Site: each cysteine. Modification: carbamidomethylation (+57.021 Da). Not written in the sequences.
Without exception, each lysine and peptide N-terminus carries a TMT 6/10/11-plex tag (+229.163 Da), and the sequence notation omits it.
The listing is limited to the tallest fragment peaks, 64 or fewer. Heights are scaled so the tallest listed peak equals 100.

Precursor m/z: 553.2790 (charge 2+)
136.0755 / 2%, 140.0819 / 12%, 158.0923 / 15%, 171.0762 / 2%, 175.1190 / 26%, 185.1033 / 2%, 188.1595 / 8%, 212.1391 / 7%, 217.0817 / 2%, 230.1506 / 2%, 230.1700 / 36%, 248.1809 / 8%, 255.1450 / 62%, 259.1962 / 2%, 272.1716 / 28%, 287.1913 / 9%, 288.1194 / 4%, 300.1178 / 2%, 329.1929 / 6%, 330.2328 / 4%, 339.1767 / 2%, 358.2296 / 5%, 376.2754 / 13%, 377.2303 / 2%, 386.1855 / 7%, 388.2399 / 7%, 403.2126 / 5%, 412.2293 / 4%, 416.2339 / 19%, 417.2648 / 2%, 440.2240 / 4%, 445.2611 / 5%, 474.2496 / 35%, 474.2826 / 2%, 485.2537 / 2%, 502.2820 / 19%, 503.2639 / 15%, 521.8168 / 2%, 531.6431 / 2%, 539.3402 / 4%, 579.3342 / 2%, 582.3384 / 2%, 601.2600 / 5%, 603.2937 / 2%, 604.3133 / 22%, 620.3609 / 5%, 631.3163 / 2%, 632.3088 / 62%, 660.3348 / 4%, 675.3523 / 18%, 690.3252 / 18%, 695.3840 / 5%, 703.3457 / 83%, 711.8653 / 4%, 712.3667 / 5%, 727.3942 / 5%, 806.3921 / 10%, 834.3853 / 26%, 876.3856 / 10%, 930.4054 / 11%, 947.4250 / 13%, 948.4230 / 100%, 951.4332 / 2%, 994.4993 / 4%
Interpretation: GESEAMPR (prob. 0.99)
Modified residues: only the fixed ones | Formula: C42[13C]4H77N12[15N]O16S | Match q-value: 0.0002 | From protein: V-set and immunoglobulin domain-containing protein 1 (VSIG1, Q86XK7) | Location: 286-293 | Taxon: Homo sapiens
Peaks accounted for:
136.0755 / 2% "?", 140.0819 / 12% "?", 158.0923 / 15% "y(1)-NH3", 171.0762 / 2% "?", 175.1190 / 26% "y(1)", 185.1033 / 2% "?", 188.1595 / 8% "?", 212.1391 / 7% "?", 217.0817 / 2% "int. ES", 230.1506 / 2% "?", 230.1700 / 36% "whole tag", 248.1809 / 8% "?", 255.1450 / 62% "y(2)-NH3", 259.1962 / 2% "a(1)", 272.1716 / 28% "y(2)", 287.1913 / 9% "b(1)", 288.1194 / 4% "int. SEA", 300.1178 / 2% "?", 329.1929 / 6% "?", 330.2328 / 4% "?", 339.1767 / 2% "?", 358.2296 / 5% "?", 376.2754 / 13% "?", 377.2303 / 2% "?", 386.1855 / 7% "y(3)-NH3", 388.2399 / 7% "a(2)", 403.2126 / 5% "y(3)", 412.2293 / 4% "?", 416.2339 / 19% "b(2)", 417.2648 / 2% "?", 440.2240 / 4% "?", 445.2611 / 5% "?", 474.2496 / 35% "y(4)", 474.2826 / 2% "?", 485.2537 / 2% "b(3)-H2O", 502.2820 / 19% "?", 503.2639 / 15% "b(3)", 521.8168 / 2% "?", 531.6431 / 2% "?", 539.3402 / 4% "?", 579.3342 / 2% "?", 582.3384 / 2% "?", 601.2600 / 5% "?", 603.2937 / 2% "y(5)", 604.3133 / 22% "a(4)", 620.3609 / 5% "?", 631.3163 / 2% "?", 632.3088 / 62% "b(4)", 660.3348 / 4% "?", 675.3523 / 18% "a(5)", 690.3252 / 18% "y(6)", 695.3840 / 5% "?", 703.3457 / 83% "b(5)", 711.8653 / 4% "?", 712.3667 / 5% "?", 727.3942 / 5% "?", 806.3921 / 10% "a(6)", 834.3853 / 26% "b(6)", 876.3856 / 10% "?", 930.4054 / 11% "?", 947.4250 / 13% "?", 948.4230 / 100% "?", 951.4332 / 2% "?", 994.4993 / 4% "?"

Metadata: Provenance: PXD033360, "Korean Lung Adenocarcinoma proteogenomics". The sample was sourced from Homo sapiens. The sample: material: lung tissue; clinical group: never-smoker lung adenocarcinoma without EGFR or ALK alteration; extract: tryptic peptides, high-pH reversed-phase fraction, global proteome; fraction: 4. The enzyme used for digestion was trypsin. Spectra were recorded on Q Exactive using HCD fragmentation.